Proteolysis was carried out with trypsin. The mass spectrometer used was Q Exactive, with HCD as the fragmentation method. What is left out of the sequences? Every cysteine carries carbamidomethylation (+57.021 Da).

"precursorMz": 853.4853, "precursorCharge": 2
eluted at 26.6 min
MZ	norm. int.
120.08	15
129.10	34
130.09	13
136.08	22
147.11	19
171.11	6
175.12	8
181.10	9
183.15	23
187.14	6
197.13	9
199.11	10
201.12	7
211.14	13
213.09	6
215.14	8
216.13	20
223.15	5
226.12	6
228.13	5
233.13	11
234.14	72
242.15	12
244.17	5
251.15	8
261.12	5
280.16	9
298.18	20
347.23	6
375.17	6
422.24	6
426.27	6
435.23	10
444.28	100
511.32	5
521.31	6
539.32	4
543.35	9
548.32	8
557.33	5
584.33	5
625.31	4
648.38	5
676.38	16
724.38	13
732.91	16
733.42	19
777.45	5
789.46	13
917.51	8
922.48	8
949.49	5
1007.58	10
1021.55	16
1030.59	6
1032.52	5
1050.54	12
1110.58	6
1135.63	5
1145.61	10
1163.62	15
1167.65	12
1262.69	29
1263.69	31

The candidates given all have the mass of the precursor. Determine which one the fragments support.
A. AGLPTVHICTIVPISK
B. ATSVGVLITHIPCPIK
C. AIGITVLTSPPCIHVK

The answer is A.

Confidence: very strong, 99%
Fragment assignments:
- y1, 147.11
- y2, 234.14
- y3, 347.23
- y4, 444.28
- y5, 543.35
- y8, 917.51
- y9, 1030.59
- y10, 1167.65
- y10++, 584.33
- y13++, 732.91
- b3, 242.15
- b6, 539.32
- b7, 676.38
- b8, 789.46
- b9, 949.49
- b10, 1050.54
- b11, 1163.62
- b12, 1262.69
- y1-H2O, 129.10
- y1-NH3, 130.09
- y2-H2O, 216.13
- y4-H2O, 426.27
- b5-H2O, 422.24
- b6-H2O, 521.31
- b11-H2O, 1145.61
- a6, 511.32
- a7, 648.38
- a11, 1135.63
- int GL, 171.11
- int PT-H2O, 181.10
- int LP-CO, 183.15
- int TI-CO, 187.14
- int VP, 197.13
- int PT, 199.11
- int TV, 201.12
- int LP, 211.14
- int TI, 215.14
- int HI-CO, 223.15
- int HI, 251.15
- int PTV-H2O, 280.16
- int PTV, 298.18
- int ICT, 375.17
- int PTVH, 435.23
- int PTVHI, 548.32
- y13++ M+1, 733.42
- b12 M+1, 1263.69